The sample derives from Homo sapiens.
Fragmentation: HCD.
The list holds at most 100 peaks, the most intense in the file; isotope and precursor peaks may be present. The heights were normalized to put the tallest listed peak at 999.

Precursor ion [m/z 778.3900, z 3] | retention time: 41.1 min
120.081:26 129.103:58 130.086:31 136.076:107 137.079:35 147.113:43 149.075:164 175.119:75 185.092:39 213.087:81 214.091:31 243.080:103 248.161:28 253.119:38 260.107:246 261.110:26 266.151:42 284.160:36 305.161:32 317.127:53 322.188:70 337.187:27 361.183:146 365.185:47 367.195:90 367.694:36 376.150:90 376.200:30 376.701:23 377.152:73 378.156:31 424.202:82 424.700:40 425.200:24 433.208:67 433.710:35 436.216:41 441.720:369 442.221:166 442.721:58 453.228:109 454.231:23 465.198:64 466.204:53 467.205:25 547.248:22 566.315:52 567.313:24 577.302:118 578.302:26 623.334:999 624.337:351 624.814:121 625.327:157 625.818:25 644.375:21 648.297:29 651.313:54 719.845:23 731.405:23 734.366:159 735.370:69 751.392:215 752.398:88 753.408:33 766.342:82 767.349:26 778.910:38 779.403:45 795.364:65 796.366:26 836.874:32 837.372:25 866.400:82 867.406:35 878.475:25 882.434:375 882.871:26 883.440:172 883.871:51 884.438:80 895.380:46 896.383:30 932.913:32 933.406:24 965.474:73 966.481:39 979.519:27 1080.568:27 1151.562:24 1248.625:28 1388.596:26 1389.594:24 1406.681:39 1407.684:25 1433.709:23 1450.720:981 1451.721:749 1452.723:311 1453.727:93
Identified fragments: [(175.119, "y1"), (361.183, "y3"), (547.248, "y5"), (648.297, "y6"), (795.364, "y7"), (866.400, "y8"), (965.474, "y9"), (1151.562, "y11"), (1248.625, "y12"), (624.814, "y12^2"), (1450.720, "y14"), (1433.709, "y14-NH3"), (433.208, "b8-H2O^2"), (266.151, "int. PSV-H2O"), (284.160, "int. PSV"), (120.081, "imm F"), (433.710, "b8-H2O^2 iso1"), (796.366, "y7 iso1"), (867.406, "y8 iso1"), (966.481, "y9 iso1"), (1451.721, "y14 iso1"), (1452.723, "y14 iso2"), (1453.727, "y14 iso3")]
Peptide matches:
#1 (+42.01)-LENAEGARTTPSVVAFTADGER, 90%
Formula: C98H157N29O37
Precursor mass error: +8.0 ppm
Cleavages seen: 10 of 21
Source protein: Stress-70 protein, mitochondrial (HSPA9, P38646)
Protein's organism: Homo sapiens